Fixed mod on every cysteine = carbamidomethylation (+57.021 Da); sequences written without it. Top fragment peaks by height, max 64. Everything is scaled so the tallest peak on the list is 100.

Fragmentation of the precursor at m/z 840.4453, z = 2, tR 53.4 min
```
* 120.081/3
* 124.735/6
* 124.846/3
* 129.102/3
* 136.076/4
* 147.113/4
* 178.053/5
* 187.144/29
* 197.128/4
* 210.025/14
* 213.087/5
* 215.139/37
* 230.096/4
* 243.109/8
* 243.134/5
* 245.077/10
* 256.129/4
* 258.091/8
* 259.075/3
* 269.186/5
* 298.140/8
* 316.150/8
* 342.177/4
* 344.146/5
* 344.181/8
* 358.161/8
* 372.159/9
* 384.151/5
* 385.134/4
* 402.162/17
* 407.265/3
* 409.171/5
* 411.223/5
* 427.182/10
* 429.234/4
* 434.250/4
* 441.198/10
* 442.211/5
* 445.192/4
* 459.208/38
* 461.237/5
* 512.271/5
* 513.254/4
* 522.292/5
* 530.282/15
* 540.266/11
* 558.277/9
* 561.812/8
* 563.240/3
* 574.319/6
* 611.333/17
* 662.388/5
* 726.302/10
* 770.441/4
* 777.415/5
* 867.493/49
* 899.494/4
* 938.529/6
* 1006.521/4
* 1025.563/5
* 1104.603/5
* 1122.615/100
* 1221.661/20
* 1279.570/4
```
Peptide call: TLEDVPSAPPVIDQAK (confidence 99%)
Modifications: none | Calculated monoisotopic mass: 1678.8778 Da | Intensity explained: 63% | Cleavages seen: 11 of 15 | From protein: Uncharacterized protein (PLOB_00042819, A0ABN8N464) | Protein positions: 431-446 | Observed mass: 1678.876 Da
Ions assigned:
147.113 → y1+
461.237 → y4+
574.319 → y5+
770.441 → y7+
867.493 → y8+
434.250 → y8++
938.529 → y9+
1025.563 → y10+
1122.615 → y11+
561.812 → y11++
215.139 → b2+
344.181 → b3+
459.208 → b4+
558.277 → b5+
129.102 → y1-H2O+
1104.603 → y11-H2O+
197.128 → b2-H2O+
441.198 → b4-H2O+
540.266 → b5-H2O+
187.144 → a2+
530.282 → a5+
243.134 → internal-LE
245.077 → internal-ED
256.129 → internal-PSA
344.146 → internal-EDV
358.161 → internal-LED
407.265 → internal-PPVI
522.292 → internal-PPVID

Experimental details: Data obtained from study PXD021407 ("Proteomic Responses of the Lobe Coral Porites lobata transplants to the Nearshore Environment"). The sample originates from Porites lobata. Cleaved with trypsin. Instrument used: Q Exactive. Fragmentation used: HCD.